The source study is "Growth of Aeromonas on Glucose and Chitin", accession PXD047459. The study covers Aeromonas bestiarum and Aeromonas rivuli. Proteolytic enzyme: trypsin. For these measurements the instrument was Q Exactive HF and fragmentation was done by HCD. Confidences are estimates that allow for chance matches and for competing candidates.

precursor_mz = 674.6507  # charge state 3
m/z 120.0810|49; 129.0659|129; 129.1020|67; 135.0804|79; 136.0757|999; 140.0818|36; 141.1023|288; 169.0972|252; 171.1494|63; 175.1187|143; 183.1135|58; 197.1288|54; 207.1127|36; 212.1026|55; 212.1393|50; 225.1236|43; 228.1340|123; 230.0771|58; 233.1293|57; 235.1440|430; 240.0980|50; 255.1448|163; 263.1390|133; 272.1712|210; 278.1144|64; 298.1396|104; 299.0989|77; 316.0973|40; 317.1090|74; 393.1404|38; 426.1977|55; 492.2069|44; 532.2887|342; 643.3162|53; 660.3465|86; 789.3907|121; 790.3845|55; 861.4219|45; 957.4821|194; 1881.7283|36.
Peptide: VYNDSMQLNPAEQPYPR
ID confidence: very strong, 99%
Lower-ranked matches: none in contention
PTMs: none; Formula: C88H132N24O29S; Error: -0.5 ppm; Explained intensity: 81%; Bond coverage: 8 of 16; Observed mass: 2020.930 Da
Ion assignments: imm(Y) (136.0757) | int. PA-CO (141.1023) | int. PA (169.0972) | y1 (175.1187) | int. NP (212.1026) | int. LN (228.1340) | int. ND (230.0771) | a2 (235.1440) | y2-NH3 (255.1448) | b2 (263.1390) | y2 (272.1712) | int. YN (278.1144) | int. PAE (298.1396) | int. NDS-H2O (299.0989) | int. NDS (317.1090) | int. YND (393.1404) | int. PAEQ (426.1977) | b4 (492.2069) | y4 (532.2887) | y5-NH3 (643.3162) | y5 (660.3465) | y6 (789.3907) | y8 (957.4821)